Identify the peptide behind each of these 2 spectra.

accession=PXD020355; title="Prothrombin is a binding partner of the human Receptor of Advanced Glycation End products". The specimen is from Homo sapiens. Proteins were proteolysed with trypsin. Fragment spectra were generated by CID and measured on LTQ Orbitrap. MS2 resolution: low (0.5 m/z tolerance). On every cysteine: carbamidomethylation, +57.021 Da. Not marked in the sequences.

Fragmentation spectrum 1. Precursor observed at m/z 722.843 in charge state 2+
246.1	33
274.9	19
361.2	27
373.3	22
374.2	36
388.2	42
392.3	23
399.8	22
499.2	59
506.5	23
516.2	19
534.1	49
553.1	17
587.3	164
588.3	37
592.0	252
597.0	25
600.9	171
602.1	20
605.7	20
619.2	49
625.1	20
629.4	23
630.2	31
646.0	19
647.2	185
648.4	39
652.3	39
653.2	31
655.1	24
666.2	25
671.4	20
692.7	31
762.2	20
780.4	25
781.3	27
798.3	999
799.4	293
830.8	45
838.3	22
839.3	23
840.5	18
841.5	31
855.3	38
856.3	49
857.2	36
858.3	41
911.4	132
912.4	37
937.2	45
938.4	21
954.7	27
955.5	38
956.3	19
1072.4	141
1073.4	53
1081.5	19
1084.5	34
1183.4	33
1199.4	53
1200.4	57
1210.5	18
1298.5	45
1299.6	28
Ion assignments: 246.1 [y2 +VK], 361.2 [y3 +D], 587.3 [y5 +PE], 798.3 [y7 +PN], 399.8 [y7++], 911.4 [y8 +L], 600.9 [y10++ +Q[Deamidated]C], 374.2 [b3 +LMQ[Deamidated]], 534.1 [b4 +C], 647.2 [b5 +L], 858.3 [b7 +PN], 955.5 [b8 +P], 1084.5 [b9 +E], 1199.4 [b10 +D], 1298.5 [b11 +V], 780.4 [y7-H2O], 781.3 [y7-NH3], 1183.4 [y10-NH3], 592.0 [y10-H2O++], 516.2 [b4-H2O], 630.2 [b5-NH3], 619.2 [a5], 588.3 [y5 isotope], 648.4 [b5 isotope], 799.4 [y7 isotope], 912.4 [y8 isotope], 956.3 [b8 isotope], 1299.6 [b11 isotope]
Likeliest peptide: LMQ[Deamidated]CLPNPEDVK
Match probability: 0.98
Next best: nothing close
From protein: C4b-binding protein alpha chain (C4BPA, P04003)
Protein positions: 555-566

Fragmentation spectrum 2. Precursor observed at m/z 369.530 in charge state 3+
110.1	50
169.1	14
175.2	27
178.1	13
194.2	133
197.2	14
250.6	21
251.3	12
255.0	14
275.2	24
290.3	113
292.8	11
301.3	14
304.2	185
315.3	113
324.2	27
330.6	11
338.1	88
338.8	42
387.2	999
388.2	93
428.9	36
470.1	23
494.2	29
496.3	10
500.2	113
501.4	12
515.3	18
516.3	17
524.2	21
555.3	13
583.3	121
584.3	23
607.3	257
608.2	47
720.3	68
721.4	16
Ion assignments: 175.2 [y1 +R], 290.3 [y2 +D], 387.2 [y3 +P], 194.2 [y3++], 500.2 [y4 +L], 250.6 [y4++], 428.9 [y7++ +PVC], 607.3 [b5], 304.2 [b5++], 720.3 [b6 +L], 110.1 [immonium H], 388.2 [y3 isotope], 501.4 [y4 isotope], 608.2 [b5 isotope], 721.4 [b6 isotope]
Likeliest peptide: IHPVCLPDR
Match probability: 0.99
Next best: nothing close
From protein: Prothrombin (F2, P00734)
Protein positions: 478-486